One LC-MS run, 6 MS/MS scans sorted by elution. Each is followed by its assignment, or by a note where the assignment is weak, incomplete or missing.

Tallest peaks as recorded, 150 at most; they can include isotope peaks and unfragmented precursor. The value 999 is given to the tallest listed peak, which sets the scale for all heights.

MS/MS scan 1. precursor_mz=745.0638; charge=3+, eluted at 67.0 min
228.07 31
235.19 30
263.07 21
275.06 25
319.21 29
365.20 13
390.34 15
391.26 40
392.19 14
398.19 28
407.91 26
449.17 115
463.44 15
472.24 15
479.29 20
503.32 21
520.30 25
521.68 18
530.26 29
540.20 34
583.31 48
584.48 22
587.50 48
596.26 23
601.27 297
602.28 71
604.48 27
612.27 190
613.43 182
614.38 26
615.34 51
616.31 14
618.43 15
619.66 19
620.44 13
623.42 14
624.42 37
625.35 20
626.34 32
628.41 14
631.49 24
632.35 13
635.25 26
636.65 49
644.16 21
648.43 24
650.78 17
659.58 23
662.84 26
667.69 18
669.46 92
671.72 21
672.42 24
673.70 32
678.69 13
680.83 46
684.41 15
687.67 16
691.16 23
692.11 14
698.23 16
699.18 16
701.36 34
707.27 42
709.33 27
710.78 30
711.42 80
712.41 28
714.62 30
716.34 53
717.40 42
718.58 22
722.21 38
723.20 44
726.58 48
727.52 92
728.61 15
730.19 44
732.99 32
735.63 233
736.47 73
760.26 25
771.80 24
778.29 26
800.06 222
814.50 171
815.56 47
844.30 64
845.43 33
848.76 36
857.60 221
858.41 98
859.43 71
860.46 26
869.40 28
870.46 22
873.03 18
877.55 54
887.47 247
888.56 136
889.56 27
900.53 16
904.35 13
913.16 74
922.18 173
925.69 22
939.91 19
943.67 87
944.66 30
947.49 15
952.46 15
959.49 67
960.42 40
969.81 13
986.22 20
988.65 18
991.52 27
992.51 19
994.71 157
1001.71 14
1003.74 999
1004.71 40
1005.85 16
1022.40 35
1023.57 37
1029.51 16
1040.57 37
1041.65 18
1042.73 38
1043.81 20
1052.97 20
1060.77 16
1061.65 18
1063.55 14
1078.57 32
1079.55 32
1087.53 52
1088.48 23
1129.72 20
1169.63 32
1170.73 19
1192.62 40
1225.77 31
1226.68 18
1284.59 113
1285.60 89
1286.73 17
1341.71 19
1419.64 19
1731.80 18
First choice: no peptide assigned

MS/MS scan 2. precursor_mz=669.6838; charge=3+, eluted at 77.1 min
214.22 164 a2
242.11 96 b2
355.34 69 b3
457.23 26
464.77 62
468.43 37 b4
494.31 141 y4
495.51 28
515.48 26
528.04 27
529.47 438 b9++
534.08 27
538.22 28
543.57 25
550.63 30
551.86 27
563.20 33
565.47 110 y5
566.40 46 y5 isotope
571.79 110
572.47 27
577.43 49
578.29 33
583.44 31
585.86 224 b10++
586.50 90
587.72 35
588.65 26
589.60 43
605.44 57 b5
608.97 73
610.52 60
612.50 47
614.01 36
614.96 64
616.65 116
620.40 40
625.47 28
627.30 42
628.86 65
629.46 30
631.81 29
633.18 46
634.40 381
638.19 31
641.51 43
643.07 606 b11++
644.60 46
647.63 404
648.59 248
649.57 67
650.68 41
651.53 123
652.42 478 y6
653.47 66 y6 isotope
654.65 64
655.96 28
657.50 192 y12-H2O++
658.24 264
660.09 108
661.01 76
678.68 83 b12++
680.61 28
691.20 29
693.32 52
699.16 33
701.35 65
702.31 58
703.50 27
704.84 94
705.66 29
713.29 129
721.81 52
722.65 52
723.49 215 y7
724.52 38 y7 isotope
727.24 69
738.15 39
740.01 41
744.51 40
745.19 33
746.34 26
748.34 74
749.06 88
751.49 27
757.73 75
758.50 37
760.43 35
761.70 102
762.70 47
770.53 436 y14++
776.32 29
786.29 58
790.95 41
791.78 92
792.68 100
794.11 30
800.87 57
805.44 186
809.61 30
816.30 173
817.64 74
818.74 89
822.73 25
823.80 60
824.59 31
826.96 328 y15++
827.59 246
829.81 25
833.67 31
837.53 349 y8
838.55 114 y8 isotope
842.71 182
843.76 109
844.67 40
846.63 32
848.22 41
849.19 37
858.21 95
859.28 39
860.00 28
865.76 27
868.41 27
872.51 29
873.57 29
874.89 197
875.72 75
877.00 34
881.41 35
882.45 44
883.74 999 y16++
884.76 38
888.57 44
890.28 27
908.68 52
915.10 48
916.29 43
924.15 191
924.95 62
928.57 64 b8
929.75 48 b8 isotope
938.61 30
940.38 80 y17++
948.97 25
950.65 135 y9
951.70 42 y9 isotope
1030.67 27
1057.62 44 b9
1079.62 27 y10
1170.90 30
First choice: (cam)-ALILHADHELNASAFTAR - 0.80

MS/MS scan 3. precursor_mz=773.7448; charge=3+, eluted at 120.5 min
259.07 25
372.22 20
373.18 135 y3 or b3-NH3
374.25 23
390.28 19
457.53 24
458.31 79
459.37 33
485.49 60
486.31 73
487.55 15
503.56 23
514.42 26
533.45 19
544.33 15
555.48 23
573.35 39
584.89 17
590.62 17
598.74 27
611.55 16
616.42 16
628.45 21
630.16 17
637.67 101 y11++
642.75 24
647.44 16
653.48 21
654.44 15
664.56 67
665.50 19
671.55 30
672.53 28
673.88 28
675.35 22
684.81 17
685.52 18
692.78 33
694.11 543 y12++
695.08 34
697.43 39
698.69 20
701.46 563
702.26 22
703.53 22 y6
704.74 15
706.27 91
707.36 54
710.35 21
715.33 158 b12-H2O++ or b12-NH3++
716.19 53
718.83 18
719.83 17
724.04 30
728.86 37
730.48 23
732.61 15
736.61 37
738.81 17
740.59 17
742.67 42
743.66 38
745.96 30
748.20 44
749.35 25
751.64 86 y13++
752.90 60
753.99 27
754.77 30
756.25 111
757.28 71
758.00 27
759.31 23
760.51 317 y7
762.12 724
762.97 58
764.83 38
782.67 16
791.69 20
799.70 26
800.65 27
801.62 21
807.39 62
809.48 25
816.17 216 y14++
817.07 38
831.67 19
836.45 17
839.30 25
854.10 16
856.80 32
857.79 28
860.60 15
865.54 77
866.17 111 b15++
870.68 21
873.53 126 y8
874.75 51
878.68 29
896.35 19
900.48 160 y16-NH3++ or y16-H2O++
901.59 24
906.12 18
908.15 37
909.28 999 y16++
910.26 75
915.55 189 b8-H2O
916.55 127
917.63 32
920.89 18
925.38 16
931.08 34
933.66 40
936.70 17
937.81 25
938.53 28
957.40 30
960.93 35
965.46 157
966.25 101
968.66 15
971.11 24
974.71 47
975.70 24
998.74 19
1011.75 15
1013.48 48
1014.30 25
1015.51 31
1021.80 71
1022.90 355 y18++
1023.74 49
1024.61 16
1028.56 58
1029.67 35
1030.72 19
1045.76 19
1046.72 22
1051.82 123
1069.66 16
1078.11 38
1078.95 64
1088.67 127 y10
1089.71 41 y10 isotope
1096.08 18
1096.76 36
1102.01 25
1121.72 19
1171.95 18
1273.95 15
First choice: QFNISVEDIK(cam)NTLGNTDIIK - 0.90
Calculated monoisotopic mass: 2318.2118 Da | Explained intensity: 39% | Species: Staphylococcus aureus

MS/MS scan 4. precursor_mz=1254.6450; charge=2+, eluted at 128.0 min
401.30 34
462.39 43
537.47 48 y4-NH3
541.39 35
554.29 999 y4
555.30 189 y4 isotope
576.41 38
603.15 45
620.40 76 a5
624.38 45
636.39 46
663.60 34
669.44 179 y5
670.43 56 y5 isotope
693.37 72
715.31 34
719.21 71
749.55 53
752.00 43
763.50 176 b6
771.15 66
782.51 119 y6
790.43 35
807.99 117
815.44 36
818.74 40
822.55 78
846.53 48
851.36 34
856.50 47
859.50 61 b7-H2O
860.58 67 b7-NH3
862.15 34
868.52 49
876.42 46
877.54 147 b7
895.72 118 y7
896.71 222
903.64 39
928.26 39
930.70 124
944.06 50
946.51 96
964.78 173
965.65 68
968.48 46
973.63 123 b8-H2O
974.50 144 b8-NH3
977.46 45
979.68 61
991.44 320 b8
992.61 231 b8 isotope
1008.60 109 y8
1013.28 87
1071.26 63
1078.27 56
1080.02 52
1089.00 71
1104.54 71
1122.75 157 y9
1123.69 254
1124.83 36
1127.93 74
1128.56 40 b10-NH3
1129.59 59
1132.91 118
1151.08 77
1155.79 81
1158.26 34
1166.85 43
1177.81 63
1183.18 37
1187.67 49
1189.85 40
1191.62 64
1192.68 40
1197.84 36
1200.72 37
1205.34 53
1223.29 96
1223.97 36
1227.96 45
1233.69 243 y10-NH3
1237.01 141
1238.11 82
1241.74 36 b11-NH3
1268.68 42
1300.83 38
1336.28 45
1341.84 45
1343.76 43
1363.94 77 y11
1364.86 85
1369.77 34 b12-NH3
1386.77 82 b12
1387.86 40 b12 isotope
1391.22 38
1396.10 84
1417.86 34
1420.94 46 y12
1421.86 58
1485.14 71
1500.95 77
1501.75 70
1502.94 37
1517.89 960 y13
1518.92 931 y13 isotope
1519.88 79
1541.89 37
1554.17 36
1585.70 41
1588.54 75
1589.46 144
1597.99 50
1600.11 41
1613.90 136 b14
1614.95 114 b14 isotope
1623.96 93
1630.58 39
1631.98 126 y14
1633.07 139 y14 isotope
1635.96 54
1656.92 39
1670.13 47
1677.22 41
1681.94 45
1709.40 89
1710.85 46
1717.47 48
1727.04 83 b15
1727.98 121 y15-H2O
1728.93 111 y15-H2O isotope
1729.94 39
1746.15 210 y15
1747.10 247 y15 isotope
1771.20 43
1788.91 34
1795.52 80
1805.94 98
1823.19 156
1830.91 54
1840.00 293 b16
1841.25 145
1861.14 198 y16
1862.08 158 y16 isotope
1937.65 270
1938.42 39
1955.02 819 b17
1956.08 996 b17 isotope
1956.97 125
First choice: (cam)-IKDAYDNNPGLQNLLLDPYFK - 0.60; else IK(cam)DAYDNNPGLQNLLLDPYFK - 0.05
These differ only in where the modification sits.

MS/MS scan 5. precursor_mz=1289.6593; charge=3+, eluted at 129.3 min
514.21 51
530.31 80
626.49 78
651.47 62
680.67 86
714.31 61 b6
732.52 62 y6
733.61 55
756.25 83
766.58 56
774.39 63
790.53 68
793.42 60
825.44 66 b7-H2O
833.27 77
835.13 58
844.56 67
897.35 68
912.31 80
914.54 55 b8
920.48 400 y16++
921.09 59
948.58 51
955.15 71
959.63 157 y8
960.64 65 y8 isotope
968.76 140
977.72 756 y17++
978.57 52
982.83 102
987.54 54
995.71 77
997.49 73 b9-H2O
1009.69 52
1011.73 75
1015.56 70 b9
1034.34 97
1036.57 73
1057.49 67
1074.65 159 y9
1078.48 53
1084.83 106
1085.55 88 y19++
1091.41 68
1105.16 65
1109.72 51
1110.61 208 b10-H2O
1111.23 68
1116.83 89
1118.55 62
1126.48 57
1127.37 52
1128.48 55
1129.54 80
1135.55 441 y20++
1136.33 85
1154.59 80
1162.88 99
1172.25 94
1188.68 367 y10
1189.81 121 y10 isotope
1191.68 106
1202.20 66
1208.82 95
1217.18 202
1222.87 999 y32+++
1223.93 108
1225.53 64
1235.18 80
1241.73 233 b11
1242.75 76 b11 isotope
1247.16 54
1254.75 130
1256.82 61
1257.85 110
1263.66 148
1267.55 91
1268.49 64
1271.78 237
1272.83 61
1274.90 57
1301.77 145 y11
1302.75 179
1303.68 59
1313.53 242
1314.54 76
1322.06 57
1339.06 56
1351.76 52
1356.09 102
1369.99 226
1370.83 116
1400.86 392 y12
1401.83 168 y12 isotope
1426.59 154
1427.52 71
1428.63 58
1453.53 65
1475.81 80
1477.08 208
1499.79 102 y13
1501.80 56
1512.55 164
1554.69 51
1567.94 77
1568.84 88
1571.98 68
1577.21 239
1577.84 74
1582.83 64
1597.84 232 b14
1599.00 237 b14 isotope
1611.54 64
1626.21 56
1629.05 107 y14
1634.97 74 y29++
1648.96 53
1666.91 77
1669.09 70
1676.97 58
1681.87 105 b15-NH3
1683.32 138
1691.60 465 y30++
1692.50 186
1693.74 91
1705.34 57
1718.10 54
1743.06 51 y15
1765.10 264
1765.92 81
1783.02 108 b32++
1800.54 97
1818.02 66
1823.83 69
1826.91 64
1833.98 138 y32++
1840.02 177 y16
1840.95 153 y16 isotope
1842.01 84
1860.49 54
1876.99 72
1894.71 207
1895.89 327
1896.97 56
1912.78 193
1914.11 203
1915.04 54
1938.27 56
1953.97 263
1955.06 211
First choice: VTHFNDEATLLNEITTIN(deam)PNEVVINDNISDNLKR - 0.35; else VTHFNDEATLLN(deam)EITTINPNEVVINDNISDNLKR - 0.20; else VTHFNDEATLLNEITTINPNEVVINDNISDNLKR via the M+1 peak - 0.15; else VTHFNDEATLLNEITTINPN(deam)EVVINDNISDNLKR - 0.15
Species: Staphylococcus aureus

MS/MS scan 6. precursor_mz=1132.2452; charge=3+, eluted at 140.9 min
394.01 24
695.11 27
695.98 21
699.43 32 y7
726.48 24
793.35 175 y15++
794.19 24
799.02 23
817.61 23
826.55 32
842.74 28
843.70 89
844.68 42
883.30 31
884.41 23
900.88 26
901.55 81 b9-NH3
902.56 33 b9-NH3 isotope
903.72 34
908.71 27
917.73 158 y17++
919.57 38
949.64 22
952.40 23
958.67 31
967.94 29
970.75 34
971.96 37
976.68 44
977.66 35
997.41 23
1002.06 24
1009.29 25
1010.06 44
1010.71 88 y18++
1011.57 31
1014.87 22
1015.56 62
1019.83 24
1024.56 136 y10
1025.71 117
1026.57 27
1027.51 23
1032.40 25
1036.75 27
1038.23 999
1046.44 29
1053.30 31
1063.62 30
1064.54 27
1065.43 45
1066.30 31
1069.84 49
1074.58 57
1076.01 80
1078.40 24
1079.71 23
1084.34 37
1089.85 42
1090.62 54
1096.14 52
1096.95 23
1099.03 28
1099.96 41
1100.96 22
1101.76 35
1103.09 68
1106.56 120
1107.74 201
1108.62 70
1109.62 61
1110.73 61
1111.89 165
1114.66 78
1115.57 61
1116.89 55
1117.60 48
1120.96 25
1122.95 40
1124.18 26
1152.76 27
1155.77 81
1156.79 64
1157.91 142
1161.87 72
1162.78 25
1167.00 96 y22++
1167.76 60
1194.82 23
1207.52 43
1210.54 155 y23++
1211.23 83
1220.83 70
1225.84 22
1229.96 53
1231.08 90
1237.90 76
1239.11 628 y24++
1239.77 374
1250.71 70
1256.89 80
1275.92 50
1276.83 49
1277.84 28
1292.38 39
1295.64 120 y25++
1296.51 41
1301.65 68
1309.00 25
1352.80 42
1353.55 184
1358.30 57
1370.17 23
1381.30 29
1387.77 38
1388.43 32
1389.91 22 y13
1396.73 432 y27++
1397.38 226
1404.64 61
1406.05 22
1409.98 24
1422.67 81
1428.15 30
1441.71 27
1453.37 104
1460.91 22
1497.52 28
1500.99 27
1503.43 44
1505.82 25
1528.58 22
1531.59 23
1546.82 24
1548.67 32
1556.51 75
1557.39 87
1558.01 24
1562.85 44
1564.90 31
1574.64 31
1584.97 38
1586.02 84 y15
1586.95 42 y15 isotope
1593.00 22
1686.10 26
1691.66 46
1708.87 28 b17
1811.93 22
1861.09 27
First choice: GATC(cam)TISNIGSAGGQWFTPVIN(deam)HPEVAILGIGR - 0.80; else GATC(cam)TISNIGSAGGQ(deam)WFTPVINHPEVAILGIGR - 0.10
These differ only in where the modification sits.

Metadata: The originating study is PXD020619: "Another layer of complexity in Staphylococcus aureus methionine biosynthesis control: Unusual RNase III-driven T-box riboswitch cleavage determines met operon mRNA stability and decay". The biological source of the sample is Staphylococcus aureus subsp. aureus str. Newman. Experimental condition: strain: Newman; material: cells; medium: chemically defined medium without methionine; treatment: methionine addition after methionine deprivation; dose: 10 mM methionine; time: 240 min after methionine addition; method: Orbitrap Elite, label-free. Protease used: trypsin. Peptides were fragmented with CID. Fragment masses are of low resolution, good to about 0.5 m/z.